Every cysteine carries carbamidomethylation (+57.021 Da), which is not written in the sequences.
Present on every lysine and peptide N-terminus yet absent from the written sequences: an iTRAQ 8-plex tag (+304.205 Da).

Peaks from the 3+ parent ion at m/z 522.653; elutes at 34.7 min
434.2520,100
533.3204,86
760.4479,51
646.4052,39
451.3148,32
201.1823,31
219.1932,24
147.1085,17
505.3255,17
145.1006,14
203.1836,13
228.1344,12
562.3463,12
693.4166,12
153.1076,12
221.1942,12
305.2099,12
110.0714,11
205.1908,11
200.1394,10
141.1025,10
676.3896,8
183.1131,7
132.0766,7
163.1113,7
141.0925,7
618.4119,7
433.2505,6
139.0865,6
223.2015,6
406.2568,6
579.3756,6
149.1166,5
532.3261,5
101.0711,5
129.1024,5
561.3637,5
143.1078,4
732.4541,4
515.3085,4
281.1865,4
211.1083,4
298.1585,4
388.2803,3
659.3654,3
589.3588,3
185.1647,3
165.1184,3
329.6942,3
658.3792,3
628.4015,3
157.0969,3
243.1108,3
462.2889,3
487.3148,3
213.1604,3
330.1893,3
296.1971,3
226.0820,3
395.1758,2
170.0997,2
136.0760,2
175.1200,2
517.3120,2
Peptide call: EVLNINQK, probability 0.99
Chemical formula: C55[13C]14H120N18[15N]2O20; Calculated monoisotopic mass: 1564.9398 Da; Intensity explained: 61%; Bond coverage: 7 of 7; Measured neutral mass: 1564.937 Da; Order not shown by the fragments: none
Labelled peaks:
434.2520,100 [b1]
533.3204,86 [b2]
760.4479,51 [b4]
646.4052,39 [b3]
451.3148,32 [y1]
201.1823,31 [?]
219.1932,24 [?]
147.1085,17 [?]
505.3255,17 [a2]
145.1006,14 [?]
203.1836,13 [?]
228.1344,12 [internal LN]
562.3463,12 [y2-NH3]
693.4166,12 [y3]
153.1076,12 [?]
221.1942,12 [?]
305.2099,12 [whole tag]
110.0714,11 [?]
205.1908,11 [?]
200.1394,10 [internal LN-CO]
141.1025,10 [?]
676.3896,8 [y3-NH3]
183.1131,7 [?]
132.0766,7 [?]
163.1113,7 [?]
141.0925,7 [?]
618.4119,7 [a3]
433.2505,6 [?]
139.0865,6 [?]
223.2015,6 [?]
406.2568,6 [a1]
579.3756,6 [y2]
149.1166,5 [?]
532.3261,5 [?]
101.0711,5 [imm Q]
129.1024,5 [?]
561.3637,5 [y2-H2O]
143.1078,4 [?]
732.4541,4 [a4]
515.3085,4 [b2-H2O]
281.1865,4 [?]
211.1083,4 [?]
298.1585,4 [?]
388.2803,3 [?]
659.3654,3 [?]
589.3588,3 [?]
185.1647,3 [internal VL-CO]
165.1184,3 [?]
329.6942,3 [?]
658.3792,3 [?]
628.4015,3 [b3-H2O]
157.0969,3 [?]
243.1108,3 [?]
462.2889,3 [?]
487.3148,3 [?]
213.1604,3 [internal VL]
330.1893,3 [?]
296.1971,3 [?]
226.0820,3 [?]
395.1758,2 [?]
170.0997,2 [?]
136.0760,2 [?]
175.1200,2 [?]
517.3120,2 [y6 2+]

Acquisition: The sample comes from Capra hircus. The sample: strain: Anhui white goat; material: ovary; itraq mix: prepubertal and pubertal ovaries. Protease used: trypsin. The data come from Q Exactive HF.